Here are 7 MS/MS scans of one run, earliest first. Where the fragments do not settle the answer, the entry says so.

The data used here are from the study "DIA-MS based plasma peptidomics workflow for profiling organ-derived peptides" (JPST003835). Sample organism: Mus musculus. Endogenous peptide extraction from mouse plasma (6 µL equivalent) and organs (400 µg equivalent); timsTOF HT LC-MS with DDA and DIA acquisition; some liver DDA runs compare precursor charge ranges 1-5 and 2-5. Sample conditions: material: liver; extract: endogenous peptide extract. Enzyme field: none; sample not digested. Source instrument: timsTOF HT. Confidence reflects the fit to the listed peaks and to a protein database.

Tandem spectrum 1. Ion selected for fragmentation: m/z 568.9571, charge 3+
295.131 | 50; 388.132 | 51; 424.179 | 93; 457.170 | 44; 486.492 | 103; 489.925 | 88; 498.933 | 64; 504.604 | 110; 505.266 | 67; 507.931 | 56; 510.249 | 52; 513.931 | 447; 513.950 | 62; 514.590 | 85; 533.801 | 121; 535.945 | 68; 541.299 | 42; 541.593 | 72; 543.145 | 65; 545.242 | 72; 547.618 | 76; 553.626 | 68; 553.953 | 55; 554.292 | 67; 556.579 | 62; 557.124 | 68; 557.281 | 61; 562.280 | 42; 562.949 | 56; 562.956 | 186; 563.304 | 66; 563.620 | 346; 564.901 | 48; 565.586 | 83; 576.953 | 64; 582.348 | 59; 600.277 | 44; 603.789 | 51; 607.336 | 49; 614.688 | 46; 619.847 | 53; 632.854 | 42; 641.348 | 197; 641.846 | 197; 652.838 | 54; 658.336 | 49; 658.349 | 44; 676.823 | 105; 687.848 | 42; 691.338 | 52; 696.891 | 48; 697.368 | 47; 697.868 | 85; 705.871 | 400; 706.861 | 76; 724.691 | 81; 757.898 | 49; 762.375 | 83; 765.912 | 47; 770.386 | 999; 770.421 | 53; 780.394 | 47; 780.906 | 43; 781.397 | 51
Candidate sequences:
1) [-17.0265]-QLKQTRSKQAEEEF - probable, 90%
Molecular formula: C73H117N21O26
Calculated mass: 1703.8479 Da
Protein match: Threonine--tRNA ligase 1, cytoplasmic (Tars1, Q9D0R2)
Protein's organism: Mus musculus
Ion assignments: 295.131 -> y2 +EF; 424.179 -> y3 +E; 562.280 -> y9^2; 676.823 -> y11^2 +QT; 541.299 -> b9^2; 641.348 -> b11^2 +AE; 705.871 -> b12^2 +E; 770.386 -> b13^2 +E; 603.789 -> y10-18^2; 697.368 -> b12-17^2; 562.956 -> precursor-18^3; 388.132 -> internal EEE; 641.846 -> b11^2+i

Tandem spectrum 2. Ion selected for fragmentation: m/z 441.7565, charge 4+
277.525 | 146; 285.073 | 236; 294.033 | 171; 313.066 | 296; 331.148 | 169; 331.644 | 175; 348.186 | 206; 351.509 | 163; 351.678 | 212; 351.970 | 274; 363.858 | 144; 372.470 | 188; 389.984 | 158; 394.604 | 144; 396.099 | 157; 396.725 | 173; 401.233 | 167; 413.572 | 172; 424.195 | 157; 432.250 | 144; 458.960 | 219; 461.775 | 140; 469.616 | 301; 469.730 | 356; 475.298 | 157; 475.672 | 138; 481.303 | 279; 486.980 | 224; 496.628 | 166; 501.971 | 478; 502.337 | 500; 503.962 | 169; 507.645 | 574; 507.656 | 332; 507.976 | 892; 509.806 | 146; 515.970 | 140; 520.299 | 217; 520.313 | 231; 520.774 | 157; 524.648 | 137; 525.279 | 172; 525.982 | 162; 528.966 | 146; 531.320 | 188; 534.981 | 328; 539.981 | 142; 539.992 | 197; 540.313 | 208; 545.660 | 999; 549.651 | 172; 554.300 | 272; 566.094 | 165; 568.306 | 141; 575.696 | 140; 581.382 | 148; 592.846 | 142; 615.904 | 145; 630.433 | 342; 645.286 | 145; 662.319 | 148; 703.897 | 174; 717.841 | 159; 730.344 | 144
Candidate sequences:
1) [+42.0106]-SNPGGRRNGPVKLRLT - probable, 90%
Molecular formula: C74H130N28O22
Calculated mass: 1762.9914 Da
Protein match: E3 ubiquitin-protein ligase SMURF2 (Smurf2, A2A5Z6)
Protein's organism: Mus musculus
Ion assignments: 502.337 -> y4; 630.433 -> y5 +K; 475.298 -> y13^3; 507.645 -> y14^3 +P; 545.660 -> y15^3 +N; 469.730 -> b9^2; 507.976 -> y14^3+i

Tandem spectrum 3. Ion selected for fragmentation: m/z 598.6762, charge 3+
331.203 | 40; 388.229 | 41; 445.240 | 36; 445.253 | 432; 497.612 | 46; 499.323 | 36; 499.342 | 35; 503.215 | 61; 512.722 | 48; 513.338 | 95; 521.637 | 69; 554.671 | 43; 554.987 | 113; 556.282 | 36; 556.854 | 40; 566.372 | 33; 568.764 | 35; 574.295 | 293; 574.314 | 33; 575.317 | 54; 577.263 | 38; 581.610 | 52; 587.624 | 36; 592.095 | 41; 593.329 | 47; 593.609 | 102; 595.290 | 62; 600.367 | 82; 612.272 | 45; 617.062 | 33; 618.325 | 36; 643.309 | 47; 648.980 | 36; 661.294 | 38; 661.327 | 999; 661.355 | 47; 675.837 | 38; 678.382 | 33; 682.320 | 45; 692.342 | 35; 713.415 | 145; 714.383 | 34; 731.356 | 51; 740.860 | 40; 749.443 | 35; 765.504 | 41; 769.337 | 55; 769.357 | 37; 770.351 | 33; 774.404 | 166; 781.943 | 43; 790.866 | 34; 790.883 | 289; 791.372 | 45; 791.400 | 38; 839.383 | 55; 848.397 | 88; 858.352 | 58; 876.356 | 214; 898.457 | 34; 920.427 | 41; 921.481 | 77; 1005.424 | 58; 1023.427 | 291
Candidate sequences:
1) ARPKIKAFLSSPEHVN - probable, 90%
Molecular formula: C81H132N24O22
Calculated mass: 1792.9948 Da
Ion assignments: 595.290 -> y5; 682.320 -> y6 +S; 769.357 -> y7 +S; 566.372 -> b5; 765.504 -> b7 +KA; 513.338 -> b9^2 +FL; 556.854 -> b10^2 +S; 600.367 -> b11^2 +S; 713.415 -> b13^2 +PE; 781.943 -> b14^2 +H; 577.263 -> y5-18
Probably co-isolated: TDTEDKGEFLSEGGGVR (3+), giving 388.229 -> y4; 445.253 -> y5; 574.295 -> y6; 661.327 -> y7; 876.356 -> b8; 921.481 -> y9; 1023.427 -> b9

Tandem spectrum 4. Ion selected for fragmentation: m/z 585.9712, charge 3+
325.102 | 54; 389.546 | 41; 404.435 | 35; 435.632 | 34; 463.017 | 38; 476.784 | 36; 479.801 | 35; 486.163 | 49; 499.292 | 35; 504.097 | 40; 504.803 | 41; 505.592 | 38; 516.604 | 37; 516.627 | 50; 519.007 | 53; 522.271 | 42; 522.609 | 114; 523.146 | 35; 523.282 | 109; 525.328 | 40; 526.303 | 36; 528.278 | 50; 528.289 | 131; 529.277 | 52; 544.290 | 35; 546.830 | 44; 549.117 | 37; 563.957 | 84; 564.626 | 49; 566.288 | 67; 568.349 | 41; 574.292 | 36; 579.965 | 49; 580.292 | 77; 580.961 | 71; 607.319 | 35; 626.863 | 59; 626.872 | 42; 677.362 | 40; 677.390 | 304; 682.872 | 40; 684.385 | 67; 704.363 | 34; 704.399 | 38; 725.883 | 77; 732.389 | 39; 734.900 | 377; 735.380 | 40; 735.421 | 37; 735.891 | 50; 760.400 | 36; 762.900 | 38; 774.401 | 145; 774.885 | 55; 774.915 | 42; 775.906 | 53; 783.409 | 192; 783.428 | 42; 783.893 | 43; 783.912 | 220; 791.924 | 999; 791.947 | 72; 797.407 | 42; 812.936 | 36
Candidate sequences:
1) [+42.0106]-MNDTVTIRTRKFMT - uncertain, 45%
2) [+42.0106]-MNDTVTLRTRKFMT - uncertain, 45%
Ion assignments for the first candidate: 783.409 -> y6; 626.863 -> y10^2; 677.390 -> y11^2 +T; 734.900 -> y12^2 +D; 791.924 -> y13^2 +N; 486.163 -> b4-18; 579.965 -> precursor-18^3; 580.292 -> precursor-17^3

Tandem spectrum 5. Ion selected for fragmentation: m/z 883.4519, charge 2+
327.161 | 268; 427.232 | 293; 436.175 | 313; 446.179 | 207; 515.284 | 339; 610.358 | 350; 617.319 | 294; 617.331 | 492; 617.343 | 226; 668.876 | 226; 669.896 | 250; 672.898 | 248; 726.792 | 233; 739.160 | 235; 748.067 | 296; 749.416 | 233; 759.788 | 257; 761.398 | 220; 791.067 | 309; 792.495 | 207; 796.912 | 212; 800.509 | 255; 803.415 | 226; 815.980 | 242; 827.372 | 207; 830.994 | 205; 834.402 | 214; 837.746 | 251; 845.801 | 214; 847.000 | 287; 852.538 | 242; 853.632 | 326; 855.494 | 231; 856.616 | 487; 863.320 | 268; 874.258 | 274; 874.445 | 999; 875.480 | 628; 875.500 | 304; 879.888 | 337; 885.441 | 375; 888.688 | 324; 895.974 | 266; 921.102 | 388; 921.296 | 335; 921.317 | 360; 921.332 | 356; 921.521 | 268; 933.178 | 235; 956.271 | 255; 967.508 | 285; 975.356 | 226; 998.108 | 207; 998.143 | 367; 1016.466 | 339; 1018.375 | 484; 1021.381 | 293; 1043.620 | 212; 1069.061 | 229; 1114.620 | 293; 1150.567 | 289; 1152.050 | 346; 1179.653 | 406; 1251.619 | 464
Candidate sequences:
1) EKSGLTPNDVDVIELH - uncertain, 60%
2) other - uncertain, 40%
Ion assignments: 610.358 -> y5; 1150.567 -> y10; 1251.619 -> y11 +T; 515.284 -> b5; 617.319 -> y11-18^2; 327.161 -> b3-18; 796.912 -> b15-18^2; 874.445 -> precursor-18^2

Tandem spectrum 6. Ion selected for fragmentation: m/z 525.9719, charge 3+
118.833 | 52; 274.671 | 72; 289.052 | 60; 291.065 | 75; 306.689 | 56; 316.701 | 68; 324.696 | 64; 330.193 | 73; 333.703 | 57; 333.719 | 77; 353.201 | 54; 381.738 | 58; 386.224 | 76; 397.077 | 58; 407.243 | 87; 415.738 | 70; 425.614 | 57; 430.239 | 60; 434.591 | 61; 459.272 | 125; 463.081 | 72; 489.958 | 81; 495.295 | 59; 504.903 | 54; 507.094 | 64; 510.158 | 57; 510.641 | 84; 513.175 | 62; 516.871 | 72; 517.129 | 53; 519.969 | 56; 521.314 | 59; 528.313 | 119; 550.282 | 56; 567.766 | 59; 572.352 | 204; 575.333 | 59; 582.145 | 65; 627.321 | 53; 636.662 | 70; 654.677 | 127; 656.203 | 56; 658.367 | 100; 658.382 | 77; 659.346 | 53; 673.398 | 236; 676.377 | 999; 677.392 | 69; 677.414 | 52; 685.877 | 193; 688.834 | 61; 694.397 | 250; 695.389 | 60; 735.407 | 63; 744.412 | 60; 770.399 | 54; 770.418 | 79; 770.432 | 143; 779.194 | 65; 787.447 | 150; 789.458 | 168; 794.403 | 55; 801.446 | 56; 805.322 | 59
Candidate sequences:
1) ATRVFTINTLRNLG - secure, 99%
Molecular formula: C69H118N22O20
Calculated mass: 1574.8893 Da
Protein match: Cytochrome P450, family 2, subfamily c, polypeptide 67 (Cyp2c67, Q569X9)
Protein's organism: Mus musculus
Ion assignments: 459.272 -> y4; 572.352 -> y5 +L; 673.398 -> y6 +T; 787.447 -> y7 +N; 575.333 -> b5; 676.377 -> b6 +T; 789.458 -> b7 +I; 694.397 -> b12^2; 770.418 -> y7-17; 744.412 -> y13-17^2; 658.367 -> b6-18; 659.346 -> b6-17; 386.224 -> b7-18^2; 685.877 -> b12-17^2; 519.969 -> precursor-18^3

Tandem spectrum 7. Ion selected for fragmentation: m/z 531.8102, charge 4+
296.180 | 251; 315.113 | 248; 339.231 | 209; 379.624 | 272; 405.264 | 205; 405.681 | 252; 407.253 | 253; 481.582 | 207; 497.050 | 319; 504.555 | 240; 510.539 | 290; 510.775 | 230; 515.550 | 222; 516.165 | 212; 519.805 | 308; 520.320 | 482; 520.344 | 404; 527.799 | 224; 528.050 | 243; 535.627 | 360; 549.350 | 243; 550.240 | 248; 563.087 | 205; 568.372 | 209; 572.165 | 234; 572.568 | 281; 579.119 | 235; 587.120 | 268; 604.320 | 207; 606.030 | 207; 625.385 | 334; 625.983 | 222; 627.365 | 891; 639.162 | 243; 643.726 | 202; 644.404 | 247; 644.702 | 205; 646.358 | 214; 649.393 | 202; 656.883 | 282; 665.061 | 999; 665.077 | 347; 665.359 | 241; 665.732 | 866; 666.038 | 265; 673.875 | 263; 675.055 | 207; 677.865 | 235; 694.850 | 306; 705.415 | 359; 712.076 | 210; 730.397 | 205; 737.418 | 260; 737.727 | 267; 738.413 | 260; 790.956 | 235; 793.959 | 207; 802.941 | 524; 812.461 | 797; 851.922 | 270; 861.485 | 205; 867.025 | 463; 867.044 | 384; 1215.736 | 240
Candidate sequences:
1) M[+15.9949]LMPKKNRIAIYELLFK - uncertain, 50%
2) MLM[+15.9949]PKKNRIAIYELLFK - uncertain, 40%
Ion assignments for the first candidate: 520.344 -> y4; 649.393 -> y5 +E; 812.461 -> y6 +Y; 867.025 -> y14^2; 656.883 -> b11^2; 738.413 -> b12^2 +Y; 802.941 -> b13^2 +E; 535.627 -> b13^3